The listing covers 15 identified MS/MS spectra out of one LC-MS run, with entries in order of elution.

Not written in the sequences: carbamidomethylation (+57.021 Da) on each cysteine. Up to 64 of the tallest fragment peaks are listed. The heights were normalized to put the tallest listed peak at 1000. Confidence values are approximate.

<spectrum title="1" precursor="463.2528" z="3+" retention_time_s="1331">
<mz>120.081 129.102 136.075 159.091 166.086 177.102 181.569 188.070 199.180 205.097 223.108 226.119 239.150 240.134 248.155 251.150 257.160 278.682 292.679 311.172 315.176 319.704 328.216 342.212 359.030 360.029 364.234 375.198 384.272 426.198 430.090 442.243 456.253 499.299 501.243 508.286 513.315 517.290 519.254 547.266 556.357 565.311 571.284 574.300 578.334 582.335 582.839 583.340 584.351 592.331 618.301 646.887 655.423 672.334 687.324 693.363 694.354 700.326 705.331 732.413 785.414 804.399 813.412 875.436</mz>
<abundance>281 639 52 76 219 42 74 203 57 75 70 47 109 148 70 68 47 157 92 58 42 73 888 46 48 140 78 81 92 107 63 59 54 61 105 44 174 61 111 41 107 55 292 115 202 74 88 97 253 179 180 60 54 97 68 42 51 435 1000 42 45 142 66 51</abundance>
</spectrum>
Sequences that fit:
1. VRKEAVSARGEW [firm]
PTMs: none; Monoisotopic mass: 1386.7368 Da; Mass error: -0.2 ppm; Share of listed intensity explained: 36%; Source protein: MMS19 nucleotide excision repair protein homolog (MMS19, Q96T76); Species: Homo sapiens
Peaks accounted for:
y1: 205.097
y4: 547.266
y5: 618.301
y6: 705.331
y7: 804.399
y8: 875.436
b3: 384.272
b4: 513.315
b4^2: 257.160
b5: 584.351
b5^2: 292.679
b6^2: 342.212
b9^2: 499.299
b11^2: 592.331
y6-H2O: 687.324
b2-NH3: 239.150
b2-NH3^2: 120.081
b4-H2O^2: 248.155
a5: 556.357
SAR internal: 315.176
immonium W: 159.091
Likely co-fragmented peptide: LIHGSGQNKTQGF/3 at m/z 462.91, with y1 166.086, y2 223.108, b3 364.234, b5 508.286, b6 565.311, b7 693.363, y6 694.354

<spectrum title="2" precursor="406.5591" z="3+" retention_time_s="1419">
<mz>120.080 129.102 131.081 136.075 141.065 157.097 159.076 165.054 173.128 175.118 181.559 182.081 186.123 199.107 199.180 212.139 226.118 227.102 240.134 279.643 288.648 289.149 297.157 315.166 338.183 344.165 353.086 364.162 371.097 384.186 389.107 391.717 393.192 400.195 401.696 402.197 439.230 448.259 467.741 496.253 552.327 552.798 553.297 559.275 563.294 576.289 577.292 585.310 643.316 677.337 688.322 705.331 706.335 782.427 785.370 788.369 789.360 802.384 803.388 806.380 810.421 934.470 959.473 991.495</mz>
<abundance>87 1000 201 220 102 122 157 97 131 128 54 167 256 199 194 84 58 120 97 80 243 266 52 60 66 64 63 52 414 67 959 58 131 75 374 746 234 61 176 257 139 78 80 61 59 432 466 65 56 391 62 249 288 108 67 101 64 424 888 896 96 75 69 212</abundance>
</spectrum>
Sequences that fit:
1. ILGKENRPGAY [firm]
PTMs: none; Monoisotopic mass: 1216.6564 Da; Mass error: -0.8 ppm; Share of listed intensity explained: 24%; Source protein: Protein unc-13 homolog C (UNC13C, Q8NB66); Species: Homo sapiens
Peaks accounted for:
y1: 182.081
y5: 563.294
y6: 677.337
y7: 806.380
y8: 934.470
y8^2: 467.741
y9: 991.495
y9^2: 496.253
y10^2: 552.798
y7-H2O: 788.369
y7-NH3: 789.360
a2: 199.180
PGA internal: 226.118
GKE-H2O internal: 297.157
GKE internal: 315.166
ENR internal: 400.195
immonium Y: 136.075
y10^2 iso1: 553.297

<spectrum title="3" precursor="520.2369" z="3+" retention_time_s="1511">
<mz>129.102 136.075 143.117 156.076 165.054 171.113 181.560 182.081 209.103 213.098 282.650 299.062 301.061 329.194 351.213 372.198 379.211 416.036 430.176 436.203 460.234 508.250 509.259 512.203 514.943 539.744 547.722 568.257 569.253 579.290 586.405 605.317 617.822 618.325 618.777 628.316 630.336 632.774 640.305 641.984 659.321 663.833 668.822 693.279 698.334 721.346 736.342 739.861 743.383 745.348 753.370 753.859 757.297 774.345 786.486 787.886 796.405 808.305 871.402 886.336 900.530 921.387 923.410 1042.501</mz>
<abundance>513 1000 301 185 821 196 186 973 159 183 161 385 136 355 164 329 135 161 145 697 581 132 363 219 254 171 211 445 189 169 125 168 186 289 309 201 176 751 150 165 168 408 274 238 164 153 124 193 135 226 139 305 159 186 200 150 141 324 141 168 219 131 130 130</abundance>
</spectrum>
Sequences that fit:
1. AVAHEATTCHGEIY [firm]
PTMs: only the fixed ones; Monoisotopic mass: 1557.6882 Da; Mass error: +0.4 ppm; Share of listed intensity explained: 27%; Source protein: Kelch repeat and BTB domain-containing protein 11 (KBTBD11, O94819); Species: Homo sapiens
Peaks accounted for:
y1: 182.081
b2: 171.113
b4: 379.211
b5: 508.250
b6: 579.290
b10^2: 539.744
b11^2: 568.257
b12^2: 632.774
b9-H2O: 923.410
a2: 143.117
a4: 351.213
immonium Y: 136.075

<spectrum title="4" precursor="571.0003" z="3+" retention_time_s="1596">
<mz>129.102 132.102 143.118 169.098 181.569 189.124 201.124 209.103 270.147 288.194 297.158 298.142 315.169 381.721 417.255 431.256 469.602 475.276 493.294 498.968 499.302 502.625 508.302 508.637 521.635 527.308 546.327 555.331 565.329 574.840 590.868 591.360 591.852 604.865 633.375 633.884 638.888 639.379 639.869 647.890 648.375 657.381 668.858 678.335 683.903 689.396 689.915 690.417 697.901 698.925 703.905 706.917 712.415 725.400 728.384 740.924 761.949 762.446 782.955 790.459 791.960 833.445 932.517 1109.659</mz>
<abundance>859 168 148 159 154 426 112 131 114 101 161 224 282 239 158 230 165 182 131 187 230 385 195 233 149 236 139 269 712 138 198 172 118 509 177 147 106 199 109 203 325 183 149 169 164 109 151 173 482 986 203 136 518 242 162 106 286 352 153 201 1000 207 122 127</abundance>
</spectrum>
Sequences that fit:
1. KGEPATGKRQKIEVGL [good]
PTMs: none; Monoisotopic mass: 1709.9788 Da; Mass error: +0.1 ppm; Share of listed intensity explained: 45%; Source protein: Vesicle-fusing ATPase (NSF, P46459); Species: Homo sapiens
Peaks accounted for:
y1: 132.102
y2: 189.124
y3: 288.194
y13^2: 698.925
y15^2: 791.960
b3: 315.169
b10^2: 527.308
b12^2: 647.890
b13^2: 712.415
b14^2: 761.949
b15^2: 790.459
y13-H2O^2: 689.915
y13-NH3^2: 690.417
y15-H2O^2: 782.955
b2-NH3: 169.098
b3-H2O: 297.158
b3-NH3: 298.142
b12-H2O^2: 638.888
b12-NH3^2: 639.379
b13-NH3^2: 703.905
prec-NH3^3: 565.329
PAT internal: 270.147
b14^2 iso1: 762.446

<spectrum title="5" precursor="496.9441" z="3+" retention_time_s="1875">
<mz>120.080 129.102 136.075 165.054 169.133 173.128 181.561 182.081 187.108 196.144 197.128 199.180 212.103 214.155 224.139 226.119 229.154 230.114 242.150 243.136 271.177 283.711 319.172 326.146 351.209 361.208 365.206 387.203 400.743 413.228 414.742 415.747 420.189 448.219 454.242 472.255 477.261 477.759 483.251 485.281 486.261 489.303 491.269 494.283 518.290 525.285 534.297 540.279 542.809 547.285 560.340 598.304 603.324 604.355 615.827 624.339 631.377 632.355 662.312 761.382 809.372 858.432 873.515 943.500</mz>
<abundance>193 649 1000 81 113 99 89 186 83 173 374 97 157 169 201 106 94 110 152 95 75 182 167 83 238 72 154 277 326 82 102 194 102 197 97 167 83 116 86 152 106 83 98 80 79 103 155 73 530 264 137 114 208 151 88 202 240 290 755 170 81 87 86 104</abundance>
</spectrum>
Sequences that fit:
1. QLYPNNKAAKTQL [firm]
PTMs: none; Monoisotopic mass: 1487.8096 Da; Mass error: +0.6 ppm; Share of listed intensity explained: 37%; Source protein: Peptidyl-prolyl cis-trans isomerase FKBP4 (FKBP4, Q02790); Species: Homo sapiens
Peaks accounted for:
y3: 361.208
y4: 489.303
y5: 560.340
y6: 631.377
y8: 873.515
y9^2: 494.283
y10^2: 542.809
y11^2: 624.339
b2: 242.150
y2-NH3: 243.136
y9-H2O^2: 485.281
y10-NH3^2: 534.297
y11-NH3^2: 615.827
b2-H2O: 224.139
b3-H2O: 387.203
b5-H2O: 598.304
a2: 214.155
prec-NH3^3: 491.269
KAA internal: 271.177
PNN internal: 326.146
PNNK internal: 454.242
immonium Y: 136.075

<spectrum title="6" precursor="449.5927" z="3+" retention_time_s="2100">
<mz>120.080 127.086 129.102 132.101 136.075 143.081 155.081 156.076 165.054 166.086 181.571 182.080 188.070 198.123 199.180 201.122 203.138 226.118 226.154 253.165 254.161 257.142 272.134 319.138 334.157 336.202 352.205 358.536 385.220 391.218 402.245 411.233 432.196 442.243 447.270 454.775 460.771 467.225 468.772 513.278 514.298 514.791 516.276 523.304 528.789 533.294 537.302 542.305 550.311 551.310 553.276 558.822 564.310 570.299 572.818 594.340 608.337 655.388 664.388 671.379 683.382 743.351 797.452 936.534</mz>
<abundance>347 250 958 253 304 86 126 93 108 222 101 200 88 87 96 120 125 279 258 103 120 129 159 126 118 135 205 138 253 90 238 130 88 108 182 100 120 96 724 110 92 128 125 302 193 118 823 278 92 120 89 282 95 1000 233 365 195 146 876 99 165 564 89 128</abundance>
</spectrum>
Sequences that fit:
1. RDIQGLPRHAAL [firm]
PTMs: none; Monoisotopic mass: 1345.7579 Da; Mass error: -1.2 ppm; Share of listed intensity explained: 47%; Source protein: EH domain-containing protein 2 (EHD2, Q9NZN4); Species: Homo sapiens
Peaks accounted for:
y1: 132.101
y2: 203.138
y4: 411.233
y6: 664.388
b2: 272.134
b3: 385.220
b4: 513.278
b4^2: 257.142
b5: 570.299
b6: 683.382
b8: 936.534
b8^2: 468.772
b9^2: 537.302
b10^2: 572.818
b11^2: 608.337
y5-NH3: 550.311
b5-NH3: 553.276
b9-NH3^2: 528.789
b10-NH3^2: 564.310
a5: 542.305
a6: 655.388
AA internal: 143.081
PR internal: 254.161
PRH internal: 391.218
PRHAA internal: 533.294

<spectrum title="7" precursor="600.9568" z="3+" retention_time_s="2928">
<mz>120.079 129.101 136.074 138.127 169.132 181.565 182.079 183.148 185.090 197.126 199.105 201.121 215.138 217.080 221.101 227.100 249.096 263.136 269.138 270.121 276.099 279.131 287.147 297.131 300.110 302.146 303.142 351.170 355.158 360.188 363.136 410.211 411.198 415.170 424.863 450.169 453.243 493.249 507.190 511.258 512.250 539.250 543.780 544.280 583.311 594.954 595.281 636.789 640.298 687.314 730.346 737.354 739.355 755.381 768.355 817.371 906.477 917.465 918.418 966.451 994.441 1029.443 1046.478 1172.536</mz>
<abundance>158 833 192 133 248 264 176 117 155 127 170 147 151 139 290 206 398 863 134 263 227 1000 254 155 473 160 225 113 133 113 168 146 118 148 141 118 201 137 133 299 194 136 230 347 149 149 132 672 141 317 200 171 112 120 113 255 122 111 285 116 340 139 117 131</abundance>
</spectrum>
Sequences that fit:
1. QWLTPEQTSGKEHPY [firm]
PTMs: none; Monoisotopic mass: 1799.8479 Da; Mass error: +0.4 ppm; Share of listed intensity explained: 36%; Source protein: Leukotriene A-4 hydrolase (LTA4H, P09960); Species: Homo sapiens
Peaks accounted for:
y1: 182.079
y2: 279.131
y6: 730.346
y7: 817.371
y8: 918.418
y9: 1046.478
y11^2: 636.789
y12^2: 687.314
y9-NH3: 1029.443
b2-H2O: 297.131
b3-H2O: 410.211
b3-NH3: 411.198
b4-H2O: 511.258
b4-NH3: 512.250
b6-H2O: 737.354
b8-H2O: 966.451
a2: 287.147
prec-H2O^3: 594.954
prec-NH3^3: 595.281
PEQ internal: 355.158
immonium Y: 136.074

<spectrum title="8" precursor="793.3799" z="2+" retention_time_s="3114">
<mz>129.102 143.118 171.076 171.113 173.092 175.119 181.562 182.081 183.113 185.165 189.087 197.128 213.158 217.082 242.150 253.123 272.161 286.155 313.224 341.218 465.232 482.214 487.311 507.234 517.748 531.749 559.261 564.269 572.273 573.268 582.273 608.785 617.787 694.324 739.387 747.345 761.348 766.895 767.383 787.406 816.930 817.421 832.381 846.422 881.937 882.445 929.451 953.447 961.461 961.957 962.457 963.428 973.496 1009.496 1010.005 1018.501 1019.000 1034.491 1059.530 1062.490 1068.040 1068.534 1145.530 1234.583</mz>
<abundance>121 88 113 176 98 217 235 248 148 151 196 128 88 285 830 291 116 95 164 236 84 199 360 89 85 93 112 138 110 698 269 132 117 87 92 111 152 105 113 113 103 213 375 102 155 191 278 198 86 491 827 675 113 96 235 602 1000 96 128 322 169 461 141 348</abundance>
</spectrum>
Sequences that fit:
1. SESGSGKGAAMVTAVAY [firm]
PTMs: none; Monoisotopic mass: 1584.7454 Da; Mass error: -0.1 ppm; Share of listed intensity explained: 39%; Source protein: Hexokinase-1 (HK1, P19367); Species: Homo sapiens
Peaks accounted for:
y1: 182.081
y2: 253.123
b2: 217.082
b9: 761.348
b10: 832.381
b11: 963.428
b11^2: 482.214
b12: 1062.490
b12^2: 531.749
b13^2: 582.273
b14: 1234.583
b14^2: 617.787
b13-H2O: 1145.530
b13-H2O^2: 573.268
b14-H2O^2: 608.785
b16-NH3^2: 694.324
a2: 189.087
a12: 1034.491
AVA internal: 242.150
VTA internal: 272.161

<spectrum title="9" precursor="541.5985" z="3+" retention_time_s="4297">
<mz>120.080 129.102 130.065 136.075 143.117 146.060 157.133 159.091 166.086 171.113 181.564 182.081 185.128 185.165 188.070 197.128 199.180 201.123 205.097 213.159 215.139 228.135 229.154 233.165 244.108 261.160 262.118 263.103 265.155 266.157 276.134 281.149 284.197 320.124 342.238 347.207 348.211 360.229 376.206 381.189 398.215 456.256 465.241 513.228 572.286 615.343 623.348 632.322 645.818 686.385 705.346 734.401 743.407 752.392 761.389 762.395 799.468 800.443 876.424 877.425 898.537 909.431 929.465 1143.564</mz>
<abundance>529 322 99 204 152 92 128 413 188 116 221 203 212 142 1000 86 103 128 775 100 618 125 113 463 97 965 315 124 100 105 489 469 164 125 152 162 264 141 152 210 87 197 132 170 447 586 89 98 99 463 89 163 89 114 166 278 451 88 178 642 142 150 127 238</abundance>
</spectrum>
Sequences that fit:
1. IKRSDAEEVDFAGW [good]
PTMs: none; Monoisotopic mass: 1621.7736 Da; Mass error: +0.0 ppm; Share of listed intensity explained: 20%; Source protein: Dual specificity mitogen-activated protein kinase kinase 1 (MAP2K1, Q02750); Species: Homo sapiens
Peaks accounted for:
y1: 205.097
y2: 262.118
b8: 929.465
b8^2: 465.241
b10: 1143.564
b10^2: 572.286
b11^2: 645.818
y2-H2O: 244.108
immonium F: 120.080
immonium W: 159.091

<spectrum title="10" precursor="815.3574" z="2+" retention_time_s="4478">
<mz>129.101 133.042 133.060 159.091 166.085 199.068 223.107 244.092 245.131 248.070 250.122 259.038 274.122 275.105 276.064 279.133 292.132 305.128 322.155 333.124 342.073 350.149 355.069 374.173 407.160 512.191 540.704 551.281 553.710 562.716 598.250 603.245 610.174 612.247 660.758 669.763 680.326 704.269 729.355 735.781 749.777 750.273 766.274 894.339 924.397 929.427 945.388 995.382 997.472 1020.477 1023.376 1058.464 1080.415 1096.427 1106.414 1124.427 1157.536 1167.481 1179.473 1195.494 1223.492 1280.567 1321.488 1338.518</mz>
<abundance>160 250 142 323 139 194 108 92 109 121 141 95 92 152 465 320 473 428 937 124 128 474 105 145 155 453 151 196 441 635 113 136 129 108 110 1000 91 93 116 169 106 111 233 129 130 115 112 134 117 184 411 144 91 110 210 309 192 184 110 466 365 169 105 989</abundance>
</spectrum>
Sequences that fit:
1. WYINEEDEKAEGF [firm]
PTMs: none; Monoisotopic mass: 1628.6995 Da; Mass error: +0.5 ppm; Share of listed intensity explained: 18%; Source protein: Connector enhancer of kinase suppressor of ras 2 (CNKSR2, Q8WXI2); Species: Homo sapiens
Peaks accounted for:
y1: 166.085
y2: 223.107
y5: 551.281
y6: 680.326
y8: 924.397
y10: 1167.481
y11: 1280.567
b2: 350.149
a2: 322.155
immonium W: 159.091

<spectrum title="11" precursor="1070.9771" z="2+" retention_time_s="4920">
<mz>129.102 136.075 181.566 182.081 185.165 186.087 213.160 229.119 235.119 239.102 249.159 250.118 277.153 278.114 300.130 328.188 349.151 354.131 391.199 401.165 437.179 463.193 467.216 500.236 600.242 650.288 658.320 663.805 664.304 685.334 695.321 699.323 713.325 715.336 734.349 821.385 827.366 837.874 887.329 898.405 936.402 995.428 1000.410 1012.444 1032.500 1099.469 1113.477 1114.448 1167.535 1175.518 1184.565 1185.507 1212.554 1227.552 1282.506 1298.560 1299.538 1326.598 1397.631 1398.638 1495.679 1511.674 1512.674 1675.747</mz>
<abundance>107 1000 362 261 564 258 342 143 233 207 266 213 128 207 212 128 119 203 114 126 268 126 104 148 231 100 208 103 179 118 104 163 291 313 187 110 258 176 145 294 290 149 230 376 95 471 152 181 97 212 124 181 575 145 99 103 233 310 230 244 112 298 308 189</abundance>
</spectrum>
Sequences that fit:
1. VLDGDPHSDYINANYIDGY [firm]
PTMs: none; Monoisotopic mass: 2139.9385 Da; Mass error: +0.5 ppm; Share of listed intensity explained: 69%; Source protein: Receptor-type tyrosine-protein phosphatase T (PTPRT, O14522); Species: Homo sapiens
Peaks accounted for:
y1: 182.081
y2: 239.102
y3: 354.131
y4: 467.216
b2: 213.160
b3: 328.188
b5: 500.236
b7: 734.349
b8: 821.385
b9: 936.402
b10: 1099.469
b11: 1212.554
b12: 1326.598
b12^2: 663.805
b13: 1397.631
b13^2: 699.323
b14: 1511.674
b15^2: 837.874
y18-H2O^2: 1012.444
a2: 185.165
a11: 1184.565
NA internal: 186.087
LD internal: 229.119
PH internal: 235.119
YI-CO internal: 249.159
NY-CO internal: 250.118
YI internal: 277.153
NY internal: 278.114
NAN internal: 300.130
ANY internal: 349.151
YIN internal: 391.199
LDGD internal: 401.165
DPHS internal: 437.179
NANY internal: 463.193
PHSDY internal: 600.242
PHSDYI internal: 713.325
immonium Y: 136.075
b13 iso1: 1398.638
b14 iso1: 1512.674

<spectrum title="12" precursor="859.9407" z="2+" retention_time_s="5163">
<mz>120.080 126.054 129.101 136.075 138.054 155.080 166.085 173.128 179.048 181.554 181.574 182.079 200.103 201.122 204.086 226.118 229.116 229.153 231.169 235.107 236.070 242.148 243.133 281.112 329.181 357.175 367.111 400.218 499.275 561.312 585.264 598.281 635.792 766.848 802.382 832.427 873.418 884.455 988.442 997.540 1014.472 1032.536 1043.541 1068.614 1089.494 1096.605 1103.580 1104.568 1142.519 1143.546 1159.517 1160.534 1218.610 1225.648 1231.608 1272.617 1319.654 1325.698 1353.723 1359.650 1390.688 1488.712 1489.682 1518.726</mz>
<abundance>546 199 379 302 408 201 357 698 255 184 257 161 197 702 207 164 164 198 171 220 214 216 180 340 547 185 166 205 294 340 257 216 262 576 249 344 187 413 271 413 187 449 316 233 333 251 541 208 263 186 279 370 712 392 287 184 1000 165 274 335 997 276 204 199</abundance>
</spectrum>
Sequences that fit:
1. SLQATDASLRGMQEVL [firm]
PTMs: none; Monoisotopic mass: 1717.8669 Da; Mass error: -0.0 ppm; Share of listed intensity explained: 39%; Source protein: Tetratricopeptide repeat protein 7B (TTC7B, Q86TV6); Species: Homo sapiens
Peaks accounted for:
y2: 231.169
y7: 832.427
y9: 1032.536
y10: 1103.580
y11: 1218.610
y12: 1319.654
y13: 1390.688
b2: 201.122
b3: 329.181
b4: 400.218
b10: 1043.541
b12: 1231.608
b13: 1359.650
b14: 1488.712
b6-H2O: 598.281
a2: 173.128
QEV internal: 357.175

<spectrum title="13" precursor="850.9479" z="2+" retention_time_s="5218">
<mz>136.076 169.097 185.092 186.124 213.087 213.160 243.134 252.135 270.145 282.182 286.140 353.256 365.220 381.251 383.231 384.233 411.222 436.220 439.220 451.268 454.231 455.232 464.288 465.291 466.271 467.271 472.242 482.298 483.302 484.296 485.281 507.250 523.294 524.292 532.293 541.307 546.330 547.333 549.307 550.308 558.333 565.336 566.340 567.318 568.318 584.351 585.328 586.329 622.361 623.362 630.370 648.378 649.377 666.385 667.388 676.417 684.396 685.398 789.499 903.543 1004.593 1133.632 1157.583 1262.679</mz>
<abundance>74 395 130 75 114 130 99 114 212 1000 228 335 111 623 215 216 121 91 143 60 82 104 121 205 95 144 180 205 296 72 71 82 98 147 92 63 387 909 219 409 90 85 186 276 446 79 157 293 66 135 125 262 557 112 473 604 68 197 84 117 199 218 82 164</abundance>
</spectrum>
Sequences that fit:
1. [-17.0265]-QDVLEETNIPKRLY [good]
PTMs: cyclisation to pyroglutamate on the N-terminus; Monoisotopic mass: 1699.8781 Da; Mass error: +1.8 ppm; Share of listed intensity explained: 15%; Source protein: Lon protease homolog, mitochondrial (LONP1, P36776); Species: Homo sapiens
Peaks accounted for:
y3: 451.268
y5: 676.417
y6: 789.499
y7: 903.543
y8: 1004.593
y9: 1133.632
y9^2: 567.318
y10: 1262.679
b4: 439.220
a4: 411.222
immonium Y: 136.076

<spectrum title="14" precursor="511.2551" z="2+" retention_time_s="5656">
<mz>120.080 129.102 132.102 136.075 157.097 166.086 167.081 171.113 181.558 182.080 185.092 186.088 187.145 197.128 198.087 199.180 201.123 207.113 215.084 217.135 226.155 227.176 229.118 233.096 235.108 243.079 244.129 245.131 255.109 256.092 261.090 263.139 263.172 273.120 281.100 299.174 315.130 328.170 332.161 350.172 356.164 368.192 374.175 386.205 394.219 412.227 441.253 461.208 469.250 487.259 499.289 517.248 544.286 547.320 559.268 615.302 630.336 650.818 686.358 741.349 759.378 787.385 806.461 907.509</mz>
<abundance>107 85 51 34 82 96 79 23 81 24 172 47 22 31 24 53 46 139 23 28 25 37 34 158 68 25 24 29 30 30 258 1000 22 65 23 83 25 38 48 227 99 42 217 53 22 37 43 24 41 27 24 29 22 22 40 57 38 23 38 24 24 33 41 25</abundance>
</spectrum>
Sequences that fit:
1. EMLIGQSPF [firm]
PTMs: none; Monoisotopic mass: 1020.4950 Da; Mass error: +0.6 ppm; Share of listed intensity explained: 69%
Peaks accounted for:
y1: 166.086
y2: 263.139
y3: 350.172
b2: 261.090
b3: 374.175
b4: 487.259
b5: 544.286
b7: 759.378
y2-H2O: 245.131
y3-H2O: 332.161
y4-NH3: 461.208
y5-H2O: 517.248
b2-H2O: 243.079
b3-H2O: 356.164
b4-H2O: 469.250
a2: 233.096
SP-CO internal: 157.097
SP-H2O internal: 167.081
IG internal: 171.113
SP internal: 185.092
GQ internal: 186.088
LI-CO internal: 199.180
LI internal: 227.176
GQS-H2O internal: 255.109
GQS internal: 273.120
IGQ internal: 299.174
IGQS internal: 386.205
immonium F: 120.080

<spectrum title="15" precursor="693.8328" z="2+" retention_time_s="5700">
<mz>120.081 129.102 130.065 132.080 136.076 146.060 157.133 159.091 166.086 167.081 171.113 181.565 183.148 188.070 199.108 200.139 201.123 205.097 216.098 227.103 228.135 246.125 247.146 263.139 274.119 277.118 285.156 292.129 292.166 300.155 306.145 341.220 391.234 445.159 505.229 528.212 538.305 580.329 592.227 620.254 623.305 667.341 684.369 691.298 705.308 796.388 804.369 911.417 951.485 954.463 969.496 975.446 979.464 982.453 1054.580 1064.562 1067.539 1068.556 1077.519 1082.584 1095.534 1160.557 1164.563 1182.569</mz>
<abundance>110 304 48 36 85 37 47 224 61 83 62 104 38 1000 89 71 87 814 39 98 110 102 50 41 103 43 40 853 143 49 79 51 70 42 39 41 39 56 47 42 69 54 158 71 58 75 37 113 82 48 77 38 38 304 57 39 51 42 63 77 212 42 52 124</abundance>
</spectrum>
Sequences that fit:
1. YKVFEEDALSW [firm]
PTMs: none; Monoisotopic mass: 1385.6503 Da; Mass error: +0.5 ppm; Share of listed intensity explained: 52%; Source protein: Cytoplasmic dynein 1 heavy chain 1 (DYNC1H1, Q14204); Species: Homo sapiens
Peaks accounted for:
y1: 205.097
y2: 292.129
b2: 292.166
b3: 391.234
b4: 538.305
b5: 667.341
b6: 796.388
b7: 911.417
b8: 982.453
b9: 1095.534
b10: 1182.569
y2-H2O: 274.119
b9-H2O: 1077.519
b10-H2O: 1164.563
a8: 954.463
a9: 1067.539
LS internal: 201.123
VF internal: 247.146
FE internal: 277.118
DAL internal: 300.155
EEDA internal: 445.159
VFEE internal: 505.229
immonium F: 120.081
immonium Y: 136.076
immonium W: 159.091

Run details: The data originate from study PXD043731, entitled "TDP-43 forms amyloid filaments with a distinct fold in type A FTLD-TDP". The sample derives from Homo sapiens. The protease here was chymotrypsin. Fragmentation: HCD; instrument: Orbitrap Eclipse.